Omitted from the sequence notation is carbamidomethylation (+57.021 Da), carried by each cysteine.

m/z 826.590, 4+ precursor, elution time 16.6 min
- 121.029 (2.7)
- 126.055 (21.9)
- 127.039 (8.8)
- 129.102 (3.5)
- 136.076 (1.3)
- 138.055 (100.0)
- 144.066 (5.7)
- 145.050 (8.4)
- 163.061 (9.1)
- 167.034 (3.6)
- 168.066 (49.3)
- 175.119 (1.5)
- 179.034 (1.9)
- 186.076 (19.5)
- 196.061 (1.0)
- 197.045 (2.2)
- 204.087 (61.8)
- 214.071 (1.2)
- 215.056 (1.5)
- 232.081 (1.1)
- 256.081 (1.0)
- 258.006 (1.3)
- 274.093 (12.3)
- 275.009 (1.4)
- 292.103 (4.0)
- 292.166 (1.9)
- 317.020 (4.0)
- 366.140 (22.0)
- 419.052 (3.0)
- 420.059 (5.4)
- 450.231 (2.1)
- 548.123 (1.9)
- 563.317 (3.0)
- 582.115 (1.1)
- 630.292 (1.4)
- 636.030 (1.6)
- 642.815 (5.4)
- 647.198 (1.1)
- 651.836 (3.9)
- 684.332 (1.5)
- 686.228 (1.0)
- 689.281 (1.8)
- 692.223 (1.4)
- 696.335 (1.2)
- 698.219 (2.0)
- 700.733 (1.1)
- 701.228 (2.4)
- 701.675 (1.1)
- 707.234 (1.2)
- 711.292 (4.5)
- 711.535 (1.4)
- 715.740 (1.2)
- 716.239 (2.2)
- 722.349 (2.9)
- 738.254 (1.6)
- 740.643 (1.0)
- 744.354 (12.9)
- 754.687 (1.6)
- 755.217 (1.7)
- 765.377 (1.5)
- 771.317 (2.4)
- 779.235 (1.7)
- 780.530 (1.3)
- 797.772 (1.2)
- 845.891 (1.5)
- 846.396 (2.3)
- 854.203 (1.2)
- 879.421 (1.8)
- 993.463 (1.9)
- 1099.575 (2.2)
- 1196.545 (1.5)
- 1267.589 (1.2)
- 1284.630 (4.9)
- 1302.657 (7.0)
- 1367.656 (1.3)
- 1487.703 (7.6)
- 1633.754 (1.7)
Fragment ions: 136.076 Imm-Y, 138.055 oxonium HexNAc fragment, 144.066 oxonium HexNAc fragment, 168.066 oxonium HexNAc-2H2O, 175.119 y(1), 186.076 oxonium HexNAc-H2O, 204.087 oxonium HexNAc, 274.093 oxonium NeuAc-H2O, 292.103 oxonium NeuAc, 292.166 b(2), 366.140 oxonium HexHexNAc, 450.231 y(4), 563.317 y(5), 642.815 Y0^2+, 744.354 Y1^2+, 765.377 y(7), 845.891 Y2^2+, 846.396 Y2^2+ M+1, 879.421 y(8), 993.463 y(9), 1284.630 Y0, 1487.703 Y1, 1633.754 Y1+Fuc
Call: YKN[Glycan:HexNAc3Hex6Fuc1NeuAc1]NSDISSTR
How sure: fairly high, 90%
Mods: an N-glycan of composition HexNAc3Hex6Fuc1NeuAc1 on N3
Calculated mass: 3302.3190 Da
Cleavages seen: 6 of 10
Organism: Homo sapiens

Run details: The origin of the sample is Homo sapiens. The study characterises N-glycans occupying variable domain glycosylation sites of B cell receptors from patient-derived follicular lymphoma tumours, with chronic lymphocytic leukemia B cell clones as comparators. Immunoglobulins (IgG and IgM BCRs) were separated on gels and bands were digested and analysed by glycopeptide LC-MS; molecular dynamics relates glycan processing to site accessibility. Sample details: material: B cell receptor immunoglobulin (gel band); isotype: IgM. Digestion enzyme: trypsin. The spectra were recorded on Orbitrap Exploris 480.